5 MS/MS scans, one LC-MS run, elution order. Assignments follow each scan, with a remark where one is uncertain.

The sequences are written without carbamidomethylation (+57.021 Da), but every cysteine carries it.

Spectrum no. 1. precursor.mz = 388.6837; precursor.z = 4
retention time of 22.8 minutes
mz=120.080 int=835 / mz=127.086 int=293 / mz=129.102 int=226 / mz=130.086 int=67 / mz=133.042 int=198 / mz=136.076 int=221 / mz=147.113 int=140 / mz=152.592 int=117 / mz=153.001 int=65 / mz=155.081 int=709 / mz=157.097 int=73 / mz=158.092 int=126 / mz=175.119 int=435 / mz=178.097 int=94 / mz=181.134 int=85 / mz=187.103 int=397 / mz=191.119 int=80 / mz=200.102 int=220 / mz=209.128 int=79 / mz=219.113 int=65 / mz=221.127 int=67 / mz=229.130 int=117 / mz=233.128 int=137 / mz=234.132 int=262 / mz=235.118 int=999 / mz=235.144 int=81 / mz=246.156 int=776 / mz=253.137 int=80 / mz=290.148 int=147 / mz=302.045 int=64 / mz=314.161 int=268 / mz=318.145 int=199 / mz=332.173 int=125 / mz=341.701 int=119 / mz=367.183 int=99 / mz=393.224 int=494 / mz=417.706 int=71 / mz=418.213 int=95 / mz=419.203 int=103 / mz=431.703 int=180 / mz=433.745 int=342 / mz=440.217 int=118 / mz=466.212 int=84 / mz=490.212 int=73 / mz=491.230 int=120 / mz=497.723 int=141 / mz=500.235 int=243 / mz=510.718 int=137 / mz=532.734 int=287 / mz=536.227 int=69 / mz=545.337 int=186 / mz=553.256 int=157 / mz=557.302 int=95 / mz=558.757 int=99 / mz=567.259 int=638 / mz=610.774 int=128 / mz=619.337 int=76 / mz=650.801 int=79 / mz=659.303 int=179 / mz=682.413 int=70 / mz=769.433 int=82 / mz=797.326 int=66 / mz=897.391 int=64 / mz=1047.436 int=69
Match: HPPSPT[Dehydrated]RDECFAR
ID confidence: medium
Alternatives: HPPSPTRD[Dehydrated]ECFAR, very low
The site of the modification is ambiguous.
Observed mass: 1550.706 Da
Peak labels, taking the likeliest candidate:
mz=120.080 int=835 (immonium F) / mz=127.086 int=293 (?) / mz=129.102 int=226 (?) / mz=130.086 int=67 (?) / mz=133.042 int=198 (immonium C(cam)) / mz=136.076 int=221 (?) / mz=147.113 int=140 (?) / mz=152.592 int=117 (?) / mz=153.001 int=65 (?) / mz=155.081 int=709 (?) / mz=157.097 int=73 (?) / mz=158.092 int=126 (y(1)-NH3) / mz=175.119 int=435 (y(1)) / mz=178.097 int=94 (?) / mz=181.134 int=85 (?) / mz=187.103 int=397 (?) / mz=191.119 int=80 (internal-FA-CO) / mz=200.102 int=220 (?) / mz=209.128 int=79 (?) / mz=219.113 int=65 (internal-FA) / mz=221.127 int=67 (?) / mz=229.130 int=117 (y(2)-NH3) / mz=233.128 int=137 (?) / mz=234.132 int=262 (?) / mz=235.118 int=999 (b(2)) / mz=235.144 int=81 (?) / mz=246.156 int=776 (y(2)) / mz=253.137 int=80 (?) / mz=290.148 int=147 (?) / mz=302.045 int=64 (?) / mz=314.161 int=268 (b(3)-H2O) / mz=318.145 int=199 (?) / mz=332.173 int=125 (b(3)) / mz=341.701 int=119 (?) / mz=367.183 int=99 (?) / mz=393.224 int=494 (y(3)) / mz=417.706 int=71 (?) / mz=418.213 int=95 (?) / mz=419.203 int=103 (b(4)) / mz=431.703 int=180 (?) / mz=433.745 int=342 (?) / mz=440.217 int=118 (?) / mz=466.212 int=84 (?) / mz=490.212 int=73 (?) / mz=491.230 int=120 (b(9)-H2O++) / mz=497.723 int=141 (?) / mz=500.235 int=243 (b(9)++) / mz=510.718 int=137 (?) / mz=532.734 int=287 (?) / mz=536.227 int=69 (y(4)-NH3) / mz=545.337 int=186 (?) / mz=553.256 int=157 (y(4)) / mz=557.302 int=95 (?) / mz=558.757 int=99 (?) / mz=567.259 int=638 (y(9)++) / mz=610.774 int=128 (y(10)++) / mz=619.337 int=76 (?) / mz=650.801 int=79 (?) / mz=659.303 int=179 (y(11)++) / mz=682.413 int=70 (?) / mz=769.433 int=82 (?) / mz=797.326 int=66 (y(6)) / mz=897.391 int=64 (?) / mz=1047.436 int=69 (?)

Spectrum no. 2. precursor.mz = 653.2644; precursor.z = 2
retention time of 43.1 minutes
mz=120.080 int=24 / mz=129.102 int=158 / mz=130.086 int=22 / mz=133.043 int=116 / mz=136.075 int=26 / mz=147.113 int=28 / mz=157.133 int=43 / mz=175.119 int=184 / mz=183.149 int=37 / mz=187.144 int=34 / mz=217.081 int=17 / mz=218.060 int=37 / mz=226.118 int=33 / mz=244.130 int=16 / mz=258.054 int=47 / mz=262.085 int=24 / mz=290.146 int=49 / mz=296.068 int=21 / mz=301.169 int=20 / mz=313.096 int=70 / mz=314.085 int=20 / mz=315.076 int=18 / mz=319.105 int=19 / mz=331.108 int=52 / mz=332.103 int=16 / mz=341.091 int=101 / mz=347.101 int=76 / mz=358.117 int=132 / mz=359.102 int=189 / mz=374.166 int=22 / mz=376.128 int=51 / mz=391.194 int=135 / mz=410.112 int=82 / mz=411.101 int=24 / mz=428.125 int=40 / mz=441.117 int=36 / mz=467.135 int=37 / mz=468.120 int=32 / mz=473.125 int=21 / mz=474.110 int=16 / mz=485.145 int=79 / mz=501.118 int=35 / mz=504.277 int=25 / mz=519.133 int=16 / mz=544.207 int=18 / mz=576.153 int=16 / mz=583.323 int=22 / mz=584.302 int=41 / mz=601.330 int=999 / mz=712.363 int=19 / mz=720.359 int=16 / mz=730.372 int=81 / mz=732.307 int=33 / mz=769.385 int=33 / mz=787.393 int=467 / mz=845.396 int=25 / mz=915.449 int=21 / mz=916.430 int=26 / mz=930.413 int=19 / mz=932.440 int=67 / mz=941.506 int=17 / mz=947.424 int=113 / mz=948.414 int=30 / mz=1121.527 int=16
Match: CN[Ammonia-loss]TCGEPITDR
ID confidence: medium
Observed mass: 1304.514 Da
Peak labels:
mz=120.080 int=24 (?) / mz=129.102 int=158 (?) / mz=130.086 int=22 (?) / mz=133.043 int=116 (a(1)) / mz=136.075 int=26 (?) / mz=147.113 int=28 (?) / mz=157.133 int=43 (?) / mz=175.119 int=184 (y(1)) / mz=183.149 int=37 (?) / mz=187.144 int=34 (?) / mz=217.081 int=17 (internal-TD) / mz=218.060 int=37 (internal-CG) / mz=226.118 int=33 (?) / mz=244.130 int=16 (?) / mz=258.054 int=47 (b(2)) / mz=262.085 int=24 (internal-TC) / mz=290.146 int=49 (y(2)) / mz=296.068 int=21 (?) / mz=301.169 int=20 (y(5)++) / mz=313.096 int=70 (?) / mz=314.085 int=20 (?) / mz=315.076 int=18 (?) / mz=319.105 int=19 (internal-TCG) / mz=331.108 int=52 (a(3)) / mz=332.103 int=16 (?) / mz=341.091 int=101 (b(3)-H2O) / mz=347.101 int=76 (internal-CGE) / mz=358.117 int=132 (?) / mz=359.102 int=189 (b(3)) / mz=374.166 int=22 (y(3)-NH3) / mz=376.128 int=51 (?) / mz=391.194 int=135 (y(3)) / mz=410.112 int=82 (?) / mz=411.101 int=24 (?) / mz=428.125 int=40 (?) / mz=441.117 int=36 (?) / mz=467.135 int=37 (?) / mz=468.120 int=32 (?) / mz=473.125 int=21 (?) / mz=474.110 int=16 (?) / mz=485.145 int=79 (?) / mz=501.118 int=35 (b(4)-H2O) / mz=504.277 int=25 (y(4)) / mz=519.133 int=16 (b(4)) / mz=544.207 int=18 (?) / mz=576.153 int=16 (b(5)) / mz=583.323 int=22 (y(5)-H2O) / mz=584.302 int=41 (y(5)-NH3) / mz=601.330 int=999 (y(5)) / mz=712.363 int=19 (y(6)-H2O) / mz=720.359 int=16 (?) / mz=730.372 int=81 (y(6)) / mz=732.307 int=33 (?) / mz=769.385 int=33 (y(7)-H2O) / mz=787.393 int=467 (y(7)) / mz=845.396 int=25 (?) / mz=915.449 int=21 (?) / mz=916.430 int=26 (?) / mz=930.413 int=19 (?) / mz=932.440 int=67 (?) / mz=941.506 int=17 (?) / mz=947.424 int=113 (y(8)) / mz=948.414 int=30 (?) / mz=1121.527 int=16 (?)

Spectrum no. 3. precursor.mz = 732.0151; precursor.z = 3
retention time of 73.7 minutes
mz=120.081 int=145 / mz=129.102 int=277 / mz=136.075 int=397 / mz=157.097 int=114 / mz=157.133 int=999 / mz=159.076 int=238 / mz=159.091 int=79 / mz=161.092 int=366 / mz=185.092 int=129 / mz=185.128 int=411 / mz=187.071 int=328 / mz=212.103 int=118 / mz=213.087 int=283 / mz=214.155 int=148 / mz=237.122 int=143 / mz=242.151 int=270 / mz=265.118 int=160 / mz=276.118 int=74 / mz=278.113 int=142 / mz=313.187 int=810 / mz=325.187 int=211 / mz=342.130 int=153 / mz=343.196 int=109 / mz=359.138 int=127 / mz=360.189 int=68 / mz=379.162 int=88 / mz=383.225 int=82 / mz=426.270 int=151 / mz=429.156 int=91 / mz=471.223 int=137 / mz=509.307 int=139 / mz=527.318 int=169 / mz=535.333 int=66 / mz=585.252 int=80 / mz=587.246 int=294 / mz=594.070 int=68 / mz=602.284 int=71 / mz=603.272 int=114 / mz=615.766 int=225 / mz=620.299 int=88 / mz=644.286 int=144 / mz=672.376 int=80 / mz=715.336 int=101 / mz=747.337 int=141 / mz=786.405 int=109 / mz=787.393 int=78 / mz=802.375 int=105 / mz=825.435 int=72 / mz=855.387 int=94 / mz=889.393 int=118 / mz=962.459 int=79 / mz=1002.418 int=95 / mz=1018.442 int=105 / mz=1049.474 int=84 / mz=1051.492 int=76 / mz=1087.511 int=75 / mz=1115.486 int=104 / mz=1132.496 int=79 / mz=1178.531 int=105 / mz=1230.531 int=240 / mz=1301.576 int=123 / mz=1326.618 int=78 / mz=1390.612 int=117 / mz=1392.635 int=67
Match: AIQLTYNPDESSKPNM[Oxidation]IDAA
ID confidence: fairly high
Alternatives: AIQLTYNPDESSKP[Oxidation]NMIDAA, very low
The site of the modification is ambiguous.
PTMs: oxidation on M16
Matched intensity: 68%
Backbone bonds with an ion: 10 of 19
Taxon: Homo sapiens
Observed mass: 2193.023 Da
Peptide ends: one end was not made by the enzyme
Peak labels, taking the likeliest candidate:
mz=120.081 int=145 (?) / mz=129.102 int=277 (?) / mz=136.075 int=397 (immonium Y) / mz=157.097 int=114 (?) / mz=157.133 int=999 (a(2)) / mz=159.076 int=238 (internal-DA-CO) / mz=159.091 int=79 (?) / mz=161.092 int=366 (y(2)) / mz=185.092 int=129 (internal-PD-CO) / mz=185.128 int=411 (b(2)) / mz=187.071 int=328 (internal-DA) / mz=212.103 int=118 (internal-NP) / mz=213.087 int=283 (internal-PD) / mz=214.155 int=148 (internal-IQ-CO) / mz=237.122 int=143 (internal-TY-CO) / mz=242.151 int=270 (internal-IQ) / mz=265.118 int=160 (internal-TY) / mz=276.118 int=74 (y(3)) / mz=278.113 int=142 (internal-YN) / mz=313.187 int=810 (b(3)) / mz=325.187 int=211 (internal-QLT-H2O) / mz=342.130 int=153 (internal-PDE) / mz=343.196 int=109 (internal-QLT) / mz=359.138 int=127 (internal-PNM[Oxidation]) / mz=360.189 int=68 (?) / mz=379.162 int=88 (internal-TYN) / mz=383.225 int=82 (?) / mz=426.270 int=151 (b(4)) / mz=429.156 int=91 (?) / mz=471.223 int=137 (?) / mz=509.307 int=139 (b(5)-H2O) / mz=527.318 int=169 (b(5)) / mz=535.333 int=66 (?) / mz=585.252 int=80 (?) / mz=587.246 int=294 (internal-PNM[Oxidation]ID) / mz=594.070 int=68 (?) / mz=602.284 int=71 (?) / mz=603.272 int=114 (?) / mz=615.766 int=225 (?) / mz=620.299 int=88 (?) / mz=644.286 int=144 (internal-PDESSK) / mz=672.376 int=80 (b(6)-H2O) / mz=715.336 int=101 (?) / mz=747.337 int=141 (y(7)) / mz=786.405 int=109 (?) / mz=787.393 int=78 (b(7)-NH3) / mz=802.375 int=105 (?) / mz=825.435 int=72 (?) / mz=855.387 int=94 (?) / mz=889.393 int=118 (?) / mz=962.459 int=79 (y(9)) / mz=1002.418 int=95 (?) / mz=1018.442 int=105 (?) / mz=1049.474 int=84 (?) / mz=1051.492 int=76 (?) / mz=1087.511 int=75 (?) / mz=1115.486 int=104 (?) / mz=1132.496 int=79 (?) / mz=1178.531 int=105 (y(11)) / mz=1230.531 int=240 (?) / mz=1301.576 int=123 (?) / mz=1326.618 int=78 (y(13)-CH4SO) / mz=1390.612 int=117 (y(13)) / mz=1392.635 int=67 (?)

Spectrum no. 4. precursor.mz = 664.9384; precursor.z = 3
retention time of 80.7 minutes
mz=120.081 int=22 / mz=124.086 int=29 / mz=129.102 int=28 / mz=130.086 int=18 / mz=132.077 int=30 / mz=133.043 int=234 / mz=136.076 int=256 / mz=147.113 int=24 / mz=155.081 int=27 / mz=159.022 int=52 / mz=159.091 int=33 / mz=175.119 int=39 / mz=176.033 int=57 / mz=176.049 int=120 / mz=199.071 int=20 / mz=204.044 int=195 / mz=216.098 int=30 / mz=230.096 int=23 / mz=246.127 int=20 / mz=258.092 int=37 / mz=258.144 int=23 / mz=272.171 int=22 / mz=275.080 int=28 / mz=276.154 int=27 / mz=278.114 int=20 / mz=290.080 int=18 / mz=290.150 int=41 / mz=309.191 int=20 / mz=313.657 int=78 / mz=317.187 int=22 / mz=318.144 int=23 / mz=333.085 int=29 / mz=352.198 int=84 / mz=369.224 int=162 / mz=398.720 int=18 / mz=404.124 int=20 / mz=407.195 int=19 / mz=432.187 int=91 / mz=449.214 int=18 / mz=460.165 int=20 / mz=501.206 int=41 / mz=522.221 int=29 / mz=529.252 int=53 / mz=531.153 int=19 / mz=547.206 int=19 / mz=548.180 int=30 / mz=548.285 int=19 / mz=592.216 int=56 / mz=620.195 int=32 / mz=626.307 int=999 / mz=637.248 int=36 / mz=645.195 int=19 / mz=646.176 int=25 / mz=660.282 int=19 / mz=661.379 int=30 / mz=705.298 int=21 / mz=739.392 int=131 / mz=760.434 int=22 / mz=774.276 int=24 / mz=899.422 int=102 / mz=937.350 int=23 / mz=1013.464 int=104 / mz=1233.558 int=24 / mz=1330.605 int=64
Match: [Carbamyl]-CENTDPGYNCLPCPPR
ID confidence: fairly high
PTMs: carbamylation on the N-terminus
Matched intensity: 79%
Backbone bonds with an ion: 13 of 15
Taxon: Homo sapiens
Observed mass: 1991.793 Da
Peak labels:
mz=120.081 int=22 (?) / mz=124.086 int=29 (?) / mz=129.102 int=28 (?) / mz=130.086 int=18 (?) / mz=132.077 int=30 (?) / mz=133.043 int=234 (immonium C(cam)) / mz=136.076 int=256 (immonium Y) / mz=147.113 int=24 (?) / mz=155.081 int=27 (internal-PG) / mz=159.022 int=52 (?) / mz=159.091 int=33 (?) / mz=175.119 int=39 (y(1)) / mz=176.033 int=57 (?) / mz=176.049 int=120 (a(1)) / mz=199.071 int=20 (?) / mz=204.044 int=195 (b(1)) / mz=216.098 int=30 (internal-NT) / mz=230.096 int=23 (internal-PC-CO) / mz=246.127 int=20 (?) / mz=258.092 int=37 (internal-PC) / mz=258.144 int=23 (?) / mz=272.171 int=22 (y(2)) / mz=275.080 int=28 (internal-NC) / mz=276.154 int=27 (?) / mz=278.114 int=20 (internal-YN) / mz=290.080 int=18 (?) / mz=290.150 int=41 (?) / mz=309.191 int=20 (?) / mz=313.657 int=78 (y(5)++) / mz=317.187 int=22 (?) / mz=318.144 int=23 (internal-PGY) / mz=333.085 int=29 (b(2)) / mz=352.198 int=84 (y(3)-NH3) / mz=369.224 int=162 (y(3)) / mz=398.720 int=18 (?) / mz=404.124 int=20 (?) / mz=407.195 int=19 (?) / mz=432.187 int=91 (internal-PGYN) / mz=449.214 int=18 (?) / mz=460.165 int=20 (internal-ENTD) / mz=501.206 int=41 (?) / mz=522.221 int=29 (?) / mz=529.252 int=53 (y(4)) / mz=531.153 int=19 (b(4)-NH3) / mz=547.206 int=19 (?) / mz=548.180 int=30 (b(4)) / mz=548.285 int=19 (?) / mz=592.216 int=56 (internal-PGYNC) / mz=620.195 int=32 (?) / mz=626.307 int=999 (y(5)) / mz=637.248 int=36 (?) / mz=645.195 int=19 (b(5)-H2O) / mz=646.176 int=25 (b(5)-NH3) / mz=660.282 int=19 (?) / mz=661.379 int=30 (?) / mz=705.298 int=21 (internal-PGYNCL) / mz=739.392 int=131 (y(6)) / mz=760.434 int=22 (?) / mz=774.276 int=24 (?) / mz=899.422 int=102 (y(7)) / mz=937.350 int=23 (?) / mz=1013.464 int=104 (y(8)) / mz=1233.558 int=24 (y(10)) / mz=1330.605 int=64 (y(11))

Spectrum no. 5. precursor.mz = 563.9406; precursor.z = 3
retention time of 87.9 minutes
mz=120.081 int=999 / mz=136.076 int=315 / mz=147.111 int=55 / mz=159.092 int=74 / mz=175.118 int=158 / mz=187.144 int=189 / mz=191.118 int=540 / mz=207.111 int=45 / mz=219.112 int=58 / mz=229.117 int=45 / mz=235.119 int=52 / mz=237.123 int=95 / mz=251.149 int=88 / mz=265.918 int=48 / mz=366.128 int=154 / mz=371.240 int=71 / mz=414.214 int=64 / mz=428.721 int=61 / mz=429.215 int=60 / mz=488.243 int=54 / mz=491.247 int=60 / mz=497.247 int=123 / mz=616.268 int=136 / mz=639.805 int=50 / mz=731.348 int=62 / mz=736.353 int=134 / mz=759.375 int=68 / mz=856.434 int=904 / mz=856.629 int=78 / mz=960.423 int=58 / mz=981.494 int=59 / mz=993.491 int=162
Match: AFSDYIHPVCLPDR
ID confidence: fairly high
PTMs: only the fixed ones
Matched intensity: 77%
Backbone bonds with an ion: 5 of 13
Taxon: Homo sapiens
Observed mass: 1688.800 Da
Peptide ends: one end was not made by the enzyme
Peak labels:
mz=120.081 int=999 (immonium F) / mz=136.076 int=315 (immonium Y) / mz=147.111 int=55 (?) / mz=159.092 int=74 (?) / mz=175.118 int=158 (y(1)) / mz=187.144 int=189 (?) / mz=191.118 int=540 (a(2)) / mz=207.111 int=45 (?) / mz=219.112 int=58 (b(2)) / mz=229.117 int=45 (?) / mz=235.119 int=52 (internal-HP) / mz=237.123 int=95 (?) / mz=251.149 int=88 (internal-IH) / mz=265.918 int=48 (?) / mz=366.128 int=154 (internal-SDY) / mz=371.240 int=71 (?) / mz=414.214 int=64 (internal-YIH) / mz=428.721 int=61 (y(7)++) / mz=429.215 int=60 (?) / mz=488.243 int=54 (y(8)-H2O++) / mz=491.247 int=60 (?) / mz=497.247 int=123 (y(8)++) / mz=616.268 int=136 (?) / mz=639.805 int=50 (?) / mz=731.348 int=62 (?) / mz=736.353 int=134 (y(12)++) / mz=759.375 int=68 (y(6)) / mz=856.434 int=904 (y(7)) / mz=856.629 int=78 (?) / mz=960.423 int=58 (?) / mz=981.494 int=59 (?) / mz=993.491 int=162 (y(8))

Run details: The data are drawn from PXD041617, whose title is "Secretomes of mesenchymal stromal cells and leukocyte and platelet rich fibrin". The sample under study is from Homo sapiens. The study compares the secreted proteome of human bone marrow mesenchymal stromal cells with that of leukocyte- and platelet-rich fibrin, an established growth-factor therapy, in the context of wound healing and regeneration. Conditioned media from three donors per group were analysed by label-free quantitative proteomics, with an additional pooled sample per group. Sample details: material: L-PRF conditioned medium; extract: conditioned medium, 3 kDa ultrafiltration. Digestion enzyme: trypsin. Which instrument and fragmentation? LTQ Orbitrap Elite and HCD.